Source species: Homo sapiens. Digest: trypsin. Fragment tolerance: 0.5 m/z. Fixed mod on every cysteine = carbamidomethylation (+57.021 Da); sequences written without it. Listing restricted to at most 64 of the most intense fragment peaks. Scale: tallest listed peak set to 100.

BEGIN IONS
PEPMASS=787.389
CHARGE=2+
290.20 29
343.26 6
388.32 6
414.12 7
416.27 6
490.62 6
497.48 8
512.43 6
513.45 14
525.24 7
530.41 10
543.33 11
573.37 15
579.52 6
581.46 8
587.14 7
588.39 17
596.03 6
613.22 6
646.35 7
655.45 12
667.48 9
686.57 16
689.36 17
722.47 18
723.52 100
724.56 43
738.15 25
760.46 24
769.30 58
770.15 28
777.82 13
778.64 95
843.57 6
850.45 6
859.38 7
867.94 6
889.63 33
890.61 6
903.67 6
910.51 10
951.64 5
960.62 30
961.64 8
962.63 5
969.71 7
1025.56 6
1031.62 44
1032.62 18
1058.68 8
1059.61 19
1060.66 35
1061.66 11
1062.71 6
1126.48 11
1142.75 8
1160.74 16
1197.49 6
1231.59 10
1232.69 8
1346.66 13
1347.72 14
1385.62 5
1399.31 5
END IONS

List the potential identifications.
[Acetyl]-GKDAEAAEATAEGALK
Probability correct: 0.90

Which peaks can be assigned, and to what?
b3 343.26
y4 388.32
b4 414.12
b5-H2O 525.24
b5 543.33
y6 588.39
b7-H2O 667.48
y7 689.36
y15^2+ 738.15
y8 760.46
prec-H2O^2+ 778.64
y9 889.63
y9 M+1 890.61
y10 960.62
y10 M+1 961.64
y11 1031.62
y11 M+1 1032.62
y12-H2O 1142.75
y12 1160.74
y13 1231.59
y13 M+1 1232.69
y14 1346.66

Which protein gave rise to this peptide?
Nuclear receptor corepressor 2 (NCOR2, Q9Y618), residues 877 to 892.

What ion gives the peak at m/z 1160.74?
m/z 1160.74 is due to y12, that is, the last 12 residues (EAAEATAEGALK), charge 1+.

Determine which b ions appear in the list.
b3, b4 and b5.

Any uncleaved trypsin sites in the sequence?
1; cleavage was missed after K2.